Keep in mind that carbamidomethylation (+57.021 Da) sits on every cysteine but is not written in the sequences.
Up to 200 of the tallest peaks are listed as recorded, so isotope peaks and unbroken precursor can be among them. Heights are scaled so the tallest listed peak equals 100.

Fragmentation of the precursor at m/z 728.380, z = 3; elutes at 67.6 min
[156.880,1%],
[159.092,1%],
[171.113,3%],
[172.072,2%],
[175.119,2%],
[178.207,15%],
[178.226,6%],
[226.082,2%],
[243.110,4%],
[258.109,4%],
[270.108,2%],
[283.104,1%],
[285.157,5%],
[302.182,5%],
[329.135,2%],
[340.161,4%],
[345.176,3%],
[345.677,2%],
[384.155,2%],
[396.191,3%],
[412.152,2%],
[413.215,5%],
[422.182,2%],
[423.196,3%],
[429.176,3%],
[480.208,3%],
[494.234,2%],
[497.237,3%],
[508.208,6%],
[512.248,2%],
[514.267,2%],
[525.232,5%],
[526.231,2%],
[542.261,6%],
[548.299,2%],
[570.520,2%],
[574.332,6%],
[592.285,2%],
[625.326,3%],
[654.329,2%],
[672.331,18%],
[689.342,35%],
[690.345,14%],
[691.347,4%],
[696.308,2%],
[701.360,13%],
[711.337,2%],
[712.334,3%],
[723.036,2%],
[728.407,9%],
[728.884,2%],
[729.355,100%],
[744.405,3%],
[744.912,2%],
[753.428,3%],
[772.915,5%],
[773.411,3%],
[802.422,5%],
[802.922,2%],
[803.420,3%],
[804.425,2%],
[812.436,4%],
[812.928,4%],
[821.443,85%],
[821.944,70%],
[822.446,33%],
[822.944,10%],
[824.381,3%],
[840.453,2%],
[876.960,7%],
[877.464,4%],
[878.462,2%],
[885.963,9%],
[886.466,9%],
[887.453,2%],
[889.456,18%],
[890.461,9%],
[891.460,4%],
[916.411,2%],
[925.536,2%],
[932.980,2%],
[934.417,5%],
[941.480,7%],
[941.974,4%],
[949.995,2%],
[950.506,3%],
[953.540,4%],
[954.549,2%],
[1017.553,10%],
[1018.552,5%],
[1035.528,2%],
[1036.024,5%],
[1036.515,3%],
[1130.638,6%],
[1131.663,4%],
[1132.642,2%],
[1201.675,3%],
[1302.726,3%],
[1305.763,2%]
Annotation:
y1 +R 175.12
y3 +CS 422.18
y5 +GI 592.29
y6 +P 689.34
y6²⁺ 345.18
y7 +L 802.42
y8 +S 889.46
y9 +K 1017.55
y10 +L 1130.64
y11 +A 1201.68
y12 +T 1302.73
y14²⁺ +GQ 744.41
y15²⁺ +G 772.92
y16²⁺ +P 821.44
y17²⁺ +E 885.96
y18²⁺ +Q 950.00
y20²⁺ +GN 1035.53
b2 +LG 171.11
b3 +N 285.16
b4 +Q 413.22
b5 +E 542.26
y16-H2O²⁺ 812.44
y17-H2O²⁺ 876.96
y18-NH3²⁺ 941.48
b4-NH3 396.19
b5-NH3 525.23
a5 514.27
int GN 172.07
int NQ 243.11
int QE 258.11
int PGGQ 340.16
int GNQE 429.18
int PGGQTA 512.25
y6²⁺ M+1 345.68
b5-NH3 M+1 526.23
y6 M+1 690.35
y6 M+2 691.35
y14²⁺ M+1 744.91
y15²⁺ M+1 773.41
y7 M+1 803.42
y7 M+2 804.43
y16²⁺ M+1 821.94
y16²⁺ M+2 822.45
y16²⁺ M+3 822.94
y17-H2O²⁺ M+1 877.46
y17²⁺ M+1 886.47
y8 M+1 890.46
y8 M+2 891.46
y18-NH3²⁺ M+1 941.97
y9 M+1 1018.55
y20²⁺ M+1 1036.02
Peptide candidates:
1. LGNQEPGGQTALKSLPGICSR	0.99
Elemental formula: C91H155N29O31S; Bonds covered: 17 of 20; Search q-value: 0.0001; Source protein: Alpha-2-antiplasmin (EGK_07989, G7NHS7); Position in protein: 52-72; Taxon: Macaca mulatta; Precursor neutral mass: 2182.118 Da; Order not fixed by the main ion series: G8-Q9, G17-I18, C19-S20

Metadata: Organism: Macaca mulatta. Sample conditions: material: depleted plasma; health: cortical injury of primary motor cortex; time: 14 days after injury (before second infusion). Proteolysis: trypsin. The peptide ions were fragmented by HCD; the mass spectrometer was Orbitrap Fusion Lumos.